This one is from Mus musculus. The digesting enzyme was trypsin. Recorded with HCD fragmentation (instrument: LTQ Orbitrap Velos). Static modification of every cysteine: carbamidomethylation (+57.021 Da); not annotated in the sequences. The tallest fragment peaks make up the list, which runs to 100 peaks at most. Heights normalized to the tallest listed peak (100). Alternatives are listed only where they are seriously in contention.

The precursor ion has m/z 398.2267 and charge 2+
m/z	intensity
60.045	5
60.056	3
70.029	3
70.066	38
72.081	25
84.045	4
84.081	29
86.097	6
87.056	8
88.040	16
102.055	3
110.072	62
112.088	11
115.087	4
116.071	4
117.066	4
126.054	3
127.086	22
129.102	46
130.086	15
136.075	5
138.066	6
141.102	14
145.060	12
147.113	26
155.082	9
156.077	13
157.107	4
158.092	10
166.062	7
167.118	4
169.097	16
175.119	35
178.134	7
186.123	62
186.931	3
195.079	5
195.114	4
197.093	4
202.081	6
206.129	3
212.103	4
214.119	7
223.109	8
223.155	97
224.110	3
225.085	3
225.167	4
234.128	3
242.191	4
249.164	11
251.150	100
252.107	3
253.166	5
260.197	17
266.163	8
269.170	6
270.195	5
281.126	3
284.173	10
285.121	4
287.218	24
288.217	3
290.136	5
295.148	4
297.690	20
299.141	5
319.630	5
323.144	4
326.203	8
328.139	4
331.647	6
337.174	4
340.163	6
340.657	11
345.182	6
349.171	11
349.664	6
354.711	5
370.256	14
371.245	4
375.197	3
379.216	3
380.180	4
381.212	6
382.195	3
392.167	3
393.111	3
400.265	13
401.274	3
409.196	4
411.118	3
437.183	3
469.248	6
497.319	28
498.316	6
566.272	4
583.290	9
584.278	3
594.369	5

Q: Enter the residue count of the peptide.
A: 8 amino acid residues.

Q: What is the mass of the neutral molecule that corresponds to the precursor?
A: Take the m/z, subtract 1.00728, multiply what remains by 2, and you get 794.439 Da.

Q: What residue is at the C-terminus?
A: That is arginine (R).

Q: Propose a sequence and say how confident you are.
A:
1. SGGPPPKR (99%)

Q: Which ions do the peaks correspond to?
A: {"a1": 60.045, "imm P": 70.066, "imm K-NH3": 84.081, "imm R-NH3": 112.088, "a2": 117.066, "b2": 145.060, "y1-H2O": 157.107, "y1-NH3": 158.092, "y1": 175.119, "b3": 202.081, "y4++": 249.164, "b4-H2O": 281.126, "y5++": 297.690, "y6++": 326.203, "y7++": 354.711, "y3": 400.265, "y4": 497.319, "y5": 594.369}

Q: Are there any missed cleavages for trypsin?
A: 1 found, after K7.